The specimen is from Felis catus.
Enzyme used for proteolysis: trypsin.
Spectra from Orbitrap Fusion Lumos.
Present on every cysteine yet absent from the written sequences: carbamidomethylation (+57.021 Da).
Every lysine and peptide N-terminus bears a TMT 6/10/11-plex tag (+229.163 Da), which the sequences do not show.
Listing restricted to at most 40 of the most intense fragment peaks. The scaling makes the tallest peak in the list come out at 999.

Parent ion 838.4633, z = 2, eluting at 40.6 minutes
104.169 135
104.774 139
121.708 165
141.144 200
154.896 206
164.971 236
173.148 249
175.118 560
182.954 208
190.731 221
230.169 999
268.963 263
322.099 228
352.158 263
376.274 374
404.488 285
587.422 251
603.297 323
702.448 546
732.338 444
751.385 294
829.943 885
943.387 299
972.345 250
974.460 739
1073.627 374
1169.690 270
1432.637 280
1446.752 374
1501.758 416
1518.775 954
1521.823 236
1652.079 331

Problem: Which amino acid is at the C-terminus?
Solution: Arginine, i.e. R.

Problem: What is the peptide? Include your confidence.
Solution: KDLEEWNQR
Estimated confidence: almost certain

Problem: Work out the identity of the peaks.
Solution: y1 175.118; intact tag 230.169; b1 587.422; y4 603.297; b2 702.448; y5 732.338; b8^2+ 751.385; prec-NH3^2+ 829.943; y7 974.460; b5 1073.627; b8 1501.758

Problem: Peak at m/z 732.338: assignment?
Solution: m/z 732.338, ion y5, the last 5 residues (EWNQR), charge 1+.

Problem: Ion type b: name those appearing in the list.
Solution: b1, b2, b5 and b8.